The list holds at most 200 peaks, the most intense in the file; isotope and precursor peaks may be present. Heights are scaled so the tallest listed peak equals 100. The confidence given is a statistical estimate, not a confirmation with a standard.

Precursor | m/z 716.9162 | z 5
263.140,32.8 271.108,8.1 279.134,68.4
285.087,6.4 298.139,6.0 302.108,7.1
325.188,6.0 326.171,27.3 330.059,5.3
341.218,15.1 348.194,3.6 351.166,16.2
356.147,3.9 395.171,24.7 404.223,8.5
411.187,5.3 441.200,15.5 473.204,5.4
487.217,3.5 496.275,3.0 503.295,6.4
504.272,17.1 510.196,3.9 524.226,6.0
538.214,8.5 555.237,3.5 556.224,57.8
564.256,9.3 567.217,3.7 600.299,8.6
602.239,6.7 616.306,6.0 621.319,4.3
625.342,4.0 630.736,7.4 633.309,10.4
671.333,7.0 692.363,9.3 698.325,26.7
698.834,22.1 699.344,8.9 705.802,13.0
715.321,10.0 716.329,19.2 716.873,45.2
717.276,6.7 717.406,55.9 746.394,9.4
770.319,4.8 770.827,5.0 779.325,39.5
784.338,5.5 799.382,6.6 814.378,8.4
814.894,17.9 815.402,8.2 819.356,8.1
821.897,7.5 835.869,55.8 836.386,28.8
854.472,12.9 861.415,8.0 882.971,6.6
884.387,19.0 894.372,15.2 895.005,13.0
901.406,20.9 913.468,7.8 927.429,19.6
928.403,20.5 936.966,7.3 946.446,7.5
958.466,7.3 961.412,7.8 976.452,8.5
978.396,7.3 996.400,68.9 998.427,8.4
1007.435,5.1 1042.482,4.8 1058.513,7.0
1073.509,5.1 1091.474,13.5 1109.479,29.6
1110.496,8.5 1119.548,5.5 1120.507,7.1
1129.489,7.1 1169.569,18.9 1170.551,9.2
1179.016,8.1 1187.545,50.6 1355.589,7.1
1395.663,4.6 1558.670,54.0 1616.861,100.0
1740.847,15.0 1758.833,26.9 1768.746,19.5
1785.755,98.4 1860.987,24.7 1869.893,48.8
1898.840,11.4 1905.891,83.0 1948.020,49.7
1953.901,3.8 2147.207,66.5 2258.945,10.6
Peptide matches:
* EPWDGKDGELPVEDDIDLSDVELDDLEKDEL with a calcium ion in place of two protons (+37.947 Da) (unlocalised)	0.40
* other	0.60
Precursor neutral mass: 3579.545 Da
Peak annotations:
1785.755: y15
996.400: b9-H2O
556.224: internal PVEDD
835.869: y14++
779.325: y13++
1109.479: b10-H2O
326.171: internal PVE
395.171: b3-H2O
1768.746: y15-NH3
884.387: y15-H2O++
504.272: y4
441.200: internal PVED
1898.840: y16
633.309: y5
746.394: y6
564.256: b10++
1110.496: b10-NH3
976.452: y8
998.427: y17-H2O++
1179.016: y20++
861.415: y7
1355.589: y11
1129.489: y19++
784.338: b14++
1007.435: y17++
770.827: y13-NH3++
770.319: y13-H2O++
510.196: b4-H2O
567.217: b5-H2O

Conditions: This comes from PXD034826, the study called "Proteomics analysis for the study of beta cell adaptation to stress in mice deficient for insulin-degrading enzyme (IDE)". Biological source: Mus musculus. Experimental condition: strain: NOD; material: pancreatic islets. Protein digestion was performed with trypsin. The instrument was timsTOF. Note that fragments of known charge are reported as if singly charged.